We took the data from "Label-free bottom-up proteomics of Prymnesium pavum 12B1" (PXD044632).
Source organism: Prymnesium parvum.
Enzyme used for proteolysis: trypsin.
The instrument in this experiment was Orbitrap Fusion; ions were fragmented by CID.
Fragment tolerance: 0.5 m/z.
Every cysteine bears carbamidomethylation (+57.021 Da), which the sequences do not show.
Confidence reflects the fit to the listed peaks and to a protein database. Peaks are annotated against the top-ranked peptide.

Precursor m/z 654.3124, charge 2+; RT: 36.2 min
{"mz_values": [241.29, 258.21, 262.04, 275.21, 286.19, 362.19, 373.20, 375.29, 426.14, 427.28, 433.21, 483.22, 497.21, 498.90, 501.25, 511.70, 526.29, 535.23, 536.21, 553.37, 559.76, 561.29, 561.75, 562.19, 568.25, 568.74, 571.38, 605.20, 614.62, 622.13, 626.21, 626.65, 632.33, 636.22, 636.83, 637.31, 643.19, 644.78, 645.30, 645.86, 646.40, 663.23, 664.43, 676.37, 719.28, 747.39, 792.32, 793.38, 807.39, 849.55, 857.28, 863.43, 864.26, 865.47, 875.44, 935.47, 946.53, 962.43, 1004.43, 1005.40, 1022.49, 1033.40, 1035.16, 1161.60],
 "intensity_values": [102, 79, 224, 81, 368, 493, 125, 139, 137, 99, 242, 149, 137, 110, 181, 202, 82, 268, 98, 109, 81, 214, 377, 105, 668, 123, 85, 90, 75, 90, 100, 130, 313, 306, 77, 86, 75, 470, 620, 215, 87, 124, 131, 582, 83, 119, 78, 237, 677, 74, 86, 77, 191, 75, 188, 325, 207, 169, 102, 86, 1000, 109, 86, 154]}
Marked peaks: {"275.21": "y2", "362.19": "y3", "433.21": "y4", "561.29": "y5", "676.37": "y6", "807.39": "y7", "935.47": "y8", "1022.49": "y9", "568.25": "y10++", "286.19": "b3", "373.20": "b4", "501.25": "b5", "632.33": "b6", "747.39": "b7", "875.44": "b8", "946.53": "b9", "1033.40": "b10", "1161.60": "b11", "1004.43": "y9-H2O", "483.22": "b5-H2O", "645.30": "parent-H2O++"}
Putative peptide: TAISQMDQASQK
Confidence in the match: 99%
Calculated monoisotopic mass: 1306.6187 Da | Precursor mass error: -6.5 ppm | Cleavages seen: 10 of 11 | Observed mass: 1306.610 Da | Residues the ladder does not order: T1-A2